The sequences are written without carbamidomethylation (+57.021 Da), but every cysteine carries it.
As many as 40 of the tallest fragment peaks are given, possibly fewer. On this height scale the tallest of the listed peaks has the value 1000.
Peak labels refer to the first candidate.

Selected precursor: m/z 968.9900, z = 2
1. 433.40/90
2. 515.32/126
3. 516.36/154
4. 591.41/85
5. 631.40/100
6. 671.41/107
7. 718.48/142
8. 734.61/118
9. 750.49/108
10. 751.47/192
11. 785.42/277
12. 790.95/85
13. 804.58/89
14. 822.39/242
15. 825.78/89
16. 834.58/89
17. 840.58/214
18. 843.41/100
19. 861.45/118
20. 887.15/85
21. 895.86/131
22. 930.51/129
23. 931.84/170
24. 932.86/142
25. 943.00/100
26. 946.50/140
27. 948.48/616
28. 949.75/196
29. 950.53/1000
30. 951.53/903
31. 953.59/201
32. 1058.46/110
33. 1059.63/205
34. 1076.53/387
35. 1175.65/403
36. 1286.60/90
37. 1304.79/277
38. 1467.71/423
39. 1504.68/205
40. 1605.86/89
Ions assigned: {"433.40": "y4", "671.41": "y6 +TH", "785.42": "y7 +N", "948.48": "y8 +Y", "1076.53": "y9 +Q", "1175.65": "y10 +V", "1304.79": "y11 +E", "1467.71": "y12 +Y", "734.61": "y12++", "790.95": "y13++ +L", "834.58": "y14++ +S", "861.45": "b8", "1504.68": "b13", "1605.86": "b14 +T", "930.51": "y8-H2O", "1058.46": "y9-H2O", "1286.60": "y11-H2O", "843.41": "b8-H2O"}
Putative peptide: VGLSLYEVQYNTHTNAK (very strong)
Error: -1.9 ppm; Explained intensity: 44%; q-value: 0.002; From protein: Retrograde regulation protein 2 (RTG2, P32608); Residues: 52-68; Observed mass: 1935.965 Da

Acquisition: The sample under study is from Saccharomyces cerevisiae. Sample conditions: material: mother cells; treatment: alpha-factor synchronization; time: one cell cycle after G1 release; fraction: fraction 16. Digested with trypsin. Acquisition was done on LTQ Orbitrap. The fragment scans are low resolution (about ±0.5 m/z).